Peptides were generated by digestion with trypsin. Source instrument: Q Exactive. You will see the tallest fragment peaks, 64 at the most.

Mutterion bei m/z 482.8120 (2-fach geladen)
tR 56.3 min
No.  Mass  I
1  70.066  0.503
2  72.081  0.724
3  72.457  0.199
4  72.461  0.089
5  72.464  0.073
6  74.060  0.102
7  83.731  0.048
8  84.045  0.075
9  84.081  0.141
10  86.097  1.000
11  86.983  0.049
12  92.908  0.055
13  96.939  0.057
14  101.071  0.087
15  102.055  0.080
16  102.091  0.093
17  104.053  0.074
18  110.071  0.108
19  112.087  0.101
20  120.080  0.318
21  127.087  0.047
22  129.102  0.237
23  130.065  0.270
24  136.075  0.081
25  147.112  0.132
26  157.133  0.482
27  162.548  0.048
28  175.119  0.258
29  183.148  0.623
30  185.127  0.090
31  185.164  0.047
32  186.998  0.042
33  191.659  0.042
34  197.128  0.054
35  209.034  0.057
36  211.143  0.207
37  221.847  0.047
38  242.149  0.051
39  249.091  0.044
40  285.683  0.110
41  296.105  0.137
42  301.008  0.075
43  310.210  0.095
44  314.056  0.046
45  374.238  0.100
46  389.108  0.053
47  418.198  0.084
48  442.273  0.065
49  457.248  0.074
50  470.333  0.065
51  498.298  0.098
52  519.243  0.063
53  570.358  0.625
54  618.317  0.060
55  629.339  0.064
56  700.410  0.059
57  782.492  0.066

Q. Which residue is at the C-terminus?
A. That is lysine (K).

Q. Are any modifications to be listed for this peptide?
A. No.

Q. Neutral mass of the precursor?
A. 963.609 Da [(m/z − 1.00728) × 2].

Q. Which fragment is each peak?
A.
y1 +K	147.112
y3 +LN	374.238
y5 +PV	570.358
y5++	285.683
b2 +AL	185.127
y1-H2O	129.102
a2	157.133
internal LP-CO	183.148
internal PV	197.128
internal LP	211.143
internal IPV	310.210
Imm-P	70.066
Imm-V	72.081
Imm-K-NH3	84.081
Imm-L/I	86.097

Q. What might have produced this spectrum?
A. ALPIPVLNK
How sure: probable
Alternative assignments: nothing close

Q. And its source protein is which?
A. Indole-3-glycerol phosphate synthase (trpC, A0A0K2GCM6), residues 115 to 123.

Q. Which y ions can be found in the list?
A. y1, y3 and y5.

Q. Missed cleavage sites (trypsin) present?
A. No, none.

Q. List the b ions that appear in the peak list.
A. b2.